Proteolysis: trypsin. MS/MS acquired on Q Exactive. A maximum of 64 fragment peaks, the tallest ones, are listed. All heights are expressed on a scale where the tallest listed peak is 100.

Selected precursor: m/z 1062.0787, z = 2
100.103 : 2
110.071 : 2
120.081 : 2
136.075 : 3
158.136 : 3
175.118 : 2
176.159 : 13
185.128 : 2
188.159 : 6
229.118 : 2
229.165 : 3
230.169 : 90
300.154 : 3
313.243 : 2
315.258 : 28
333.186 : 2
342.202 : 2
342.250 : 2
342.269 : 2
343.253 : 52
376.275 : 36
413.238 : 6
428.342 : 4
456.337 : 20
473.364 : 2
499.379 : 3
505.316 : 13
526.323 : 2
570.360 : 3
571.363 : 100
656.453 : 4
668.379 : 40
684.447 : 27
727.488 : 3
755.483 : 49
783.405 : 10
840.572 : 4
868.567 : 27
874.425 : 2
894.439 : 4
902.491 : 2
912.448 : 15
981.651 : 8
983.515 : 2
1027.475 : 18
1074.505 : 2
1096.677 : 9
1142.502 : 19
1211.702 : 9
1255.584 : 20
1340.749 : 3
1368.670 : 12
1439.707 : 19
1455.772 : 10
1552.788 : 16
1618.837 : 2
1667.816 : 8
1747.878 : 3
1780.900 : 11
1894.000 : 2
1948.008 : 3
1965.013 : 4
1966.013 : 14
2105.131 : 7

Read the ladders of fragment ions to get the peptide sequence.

The uncharged mass of the precursor at m/z 1062.0787 (2+) is 2122.143 Da.

For the y series, read from the C-terminus and start from water plus a proton (19.018):
y1 376.275: +357.257 = K(+229.16)
y2 505.316: +129.041 = E
y3 668.379: +163.063 = Y
y4 783.405: +115.026 = D
y5 912.448: +129.043 = E
y6 1027.475: +115.027 = D
y7 1142.502: +115.027 = D
y8 1255.584: +113.082 = L/I
y9 1368.670: +113.086 = L/I
y10 1439.707: +71.037 = A
y11 1552.788: +113.081 = L/I
y12 1667.816: +115.028 = D
y13 1780.900: +113.084 = L/I
The last y ion falls 342.25 short of MH+, which corresponds to L/I with the terminal +229.16

From a start of one proton (1.007), the b ions read from the N-terminal end:
b1 343.253: +342.246 = L/I with the terminal +229.16
b2 456.337: +113.084 = L/I
b3 571.363: +115.026 = D
b4 684.447: +113.084 = L/I
b5 755.483: +71.036 = A
b6 868.567: +113.084 = L/I
b7 981.651: +113.084 = L/I
b8 1096.677: +115.026 = D
b9 1211.702: +115.025 = D
b10 1340.749: +129.047 = E
b11 1455.772: +115.023 = D
b12 1618.837: +163.065 = Y
b13 1747.878: +129.041 = E
From the end of the b ladder to the whole peptide (MH+, less water): 357.26 = K(+229.16)

Record: peptide (+229.16)-IIDIAIIDDEDYEK(+229.16), matched; mass 2122.145 Da, calculated. These steps cannot tell L from I.

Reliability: 99%
Assignments: 376.275 = y1+, 505.316 = y2+, 668.379 = y3+, 783.405 = y4+, 912.448 = y5+, 1027.475 = y6+, 1142.502 = y7+, 1255.584 = y8+, 1368.670 = y9+, 1439.707 = y10+, 1552.788 = y11+, 1667.816 = y12+, 1780.900 = y13+, 343.253 = b1+, 456.337 = b2+, 571.363 = b3+, 684.447 = b4+, 755.483 = b5+, 868.567 = b6+, 981.651 = b7+, 1096.677 = b8+, 1211.702 = b9+, 1340.749 = b10+, 1455.772 = b11+, 1618.837 = b12+, 1747.878 = b13+, 894.439 = y5-H2O+, 315.258 = a1+, 428.342 = a2+, 656.453 = a4+, 727.488 = a5+, 840.572 = a6+, 185.128 = int. IA, 229.118 = int. ID, 300.154 = int. DIA, 342.202 = int. IDI, 413.238 = int. IDIA, 136.075 = imm(Y), 230.169 = tag ion